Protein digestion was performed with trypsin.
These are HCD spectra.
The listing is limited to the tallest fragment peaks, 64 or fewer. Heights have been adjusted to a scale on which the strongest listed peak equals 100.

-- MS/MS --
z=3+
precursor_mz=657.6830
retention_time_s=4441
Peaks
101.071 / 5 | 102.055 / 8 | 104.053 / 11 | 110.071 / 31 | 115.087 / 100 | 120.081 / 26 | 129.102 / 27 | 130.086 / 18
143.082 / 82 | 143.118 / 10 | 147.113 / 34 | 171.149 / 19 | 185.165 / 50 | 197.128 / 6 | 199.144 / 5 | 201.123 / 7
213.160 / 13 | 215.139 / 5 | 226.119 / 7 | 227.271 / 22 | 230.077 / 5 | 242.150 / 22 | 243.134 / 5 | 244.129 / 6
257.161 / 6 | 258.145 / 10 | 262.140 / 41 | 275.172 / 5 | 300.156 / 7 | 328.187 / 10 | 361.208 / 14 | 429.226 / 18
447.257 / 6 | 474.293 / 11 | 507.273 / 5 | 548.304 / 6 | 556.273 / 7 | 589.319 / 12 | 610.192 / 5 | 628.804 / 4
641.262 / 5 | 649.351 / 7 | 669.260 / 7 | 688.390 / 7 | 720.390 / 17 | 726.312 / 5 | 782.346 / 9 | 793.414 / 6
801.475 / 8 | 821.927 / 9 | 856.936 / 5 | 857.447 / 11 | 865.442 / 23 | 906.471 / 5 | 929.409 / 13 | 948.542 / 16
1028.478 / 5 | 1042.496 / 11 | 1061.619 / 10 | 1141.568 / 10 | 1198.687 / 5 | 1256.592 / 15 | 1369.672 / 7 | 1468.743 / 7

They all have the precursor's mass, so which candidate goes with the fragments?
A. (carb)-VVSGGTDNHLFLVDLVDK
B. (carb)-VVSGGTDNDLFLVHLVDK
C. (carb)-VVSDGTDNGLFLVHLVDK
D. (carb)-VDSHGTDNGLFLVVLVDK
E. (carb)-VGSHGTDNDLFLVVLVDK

Choose A, (carb)-VVSGGTDNHLFLVDLVDK.

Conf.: high
Peak identities: 115.087 a1, 143.082 b1, 185.165 int LV-CO, 262.140 y2, 147.113 y1, 110.071 imm. H, 129.102 y1-H2O, 120.081 imm. F, 865.442 y16++, 242.150 b2, 130.086 y1-NH3, 948.542 y8, 361.208 y3, 213.160 int LV, 589.319 y5, 474.293 y4, 1061.619 y9, 328.187 int LVD, 821.927 y15++, 801.475 y7, 688.390 y6, 793.414 y14++, 244.129 y2-H2O, 230.077 int DN, 906.471 y17-NH3++, 856.936 y16-NH3++, 1198.687 y10